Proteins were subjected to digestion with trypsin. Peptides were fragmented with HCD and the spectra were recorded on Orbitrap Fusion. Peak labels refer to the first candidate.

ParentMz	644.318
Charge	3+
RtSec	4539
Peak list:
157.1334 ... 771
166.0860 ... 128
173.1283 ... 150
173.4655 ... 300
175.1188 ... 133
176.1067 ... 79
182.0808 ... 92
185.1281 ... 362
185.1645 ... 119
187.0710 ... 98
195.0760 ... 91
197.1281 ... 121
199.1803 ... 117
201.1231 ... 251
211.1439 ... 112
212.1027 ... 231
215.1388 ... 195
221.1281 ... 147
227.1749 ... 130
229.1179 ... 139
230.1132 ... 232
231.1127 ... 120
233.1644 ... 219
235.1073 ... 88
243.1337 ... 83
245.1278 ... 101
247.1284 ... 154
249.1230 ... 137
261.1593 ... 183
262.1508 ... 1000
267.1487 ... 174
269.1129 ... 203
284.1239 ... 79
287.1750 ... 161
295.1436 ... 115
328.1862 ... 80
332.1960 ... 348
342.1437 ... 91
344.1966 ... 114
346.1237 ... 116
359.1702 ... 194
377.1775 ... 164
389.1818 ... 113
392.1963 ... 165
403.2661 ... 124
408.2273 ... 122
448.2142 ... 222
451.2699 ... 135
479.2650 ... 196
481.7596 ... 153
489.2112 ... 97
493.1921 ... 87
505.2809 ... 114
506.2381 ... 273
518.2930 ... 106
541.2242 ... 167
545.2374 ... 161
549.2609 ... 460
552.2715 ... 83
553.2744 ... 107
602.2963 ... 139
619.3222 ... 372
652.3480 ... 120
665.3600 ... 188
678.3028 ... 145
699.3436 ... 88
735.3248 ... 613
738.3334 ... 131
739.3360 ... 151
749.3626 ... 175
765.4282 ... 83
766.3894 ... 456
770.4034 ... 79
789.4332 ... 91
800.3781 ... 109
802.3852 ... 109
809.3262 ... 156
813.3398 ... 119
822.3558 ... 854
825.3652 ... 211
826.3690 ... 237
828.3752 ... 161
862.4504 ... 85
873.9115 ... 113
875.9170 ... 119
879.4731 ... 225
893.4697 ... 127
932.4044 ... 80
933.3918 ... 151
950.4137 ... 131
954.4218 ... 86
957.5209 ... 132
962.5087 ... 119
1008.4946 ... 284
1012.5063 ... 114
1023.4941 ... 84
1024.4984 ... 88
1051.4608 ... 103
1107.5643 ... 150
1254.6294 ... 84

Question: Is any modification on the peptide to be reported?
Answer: Modifications to report: none.

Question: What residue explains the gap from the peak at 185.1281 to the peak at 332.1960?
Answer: The interval measures 147.0679 and matches phenylalanine (F), residue mass 147.0684.

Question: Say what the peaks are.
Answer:
y3 +QKK: 403.2661
y4 +D: 518.2930
y5 +F: 665.3600
y7 +DI: 893.4697
y8 +D: 1008.4946
y9 +V: 1107.5643
y10 +F: 1254.6294
y13++ +TED: 800.3781
y14++ +F: 873.9115
b2 +AL: 185.1281
b3 +F: 332.1960
a2: 157.1334

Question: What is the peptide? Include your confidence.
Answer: ALFTEDFVDDIFDQKK
Conf.: almost certain
Looks chimeric with: NPFFIFLTQSGETADSR, 3+, precursor 643.98. Ions: y1 175.1188, b2 212.1027, y2 262.1508, b3 359.1702, y3 377.1775, y4 448.2142, b4 506.2381, y5 549.2609, b5 619.3222, y6 678.3028, y7 735.3248, b6 766.3894, y8 822.3558, b7 879.4731, y9 950.4137, y10 1051.4608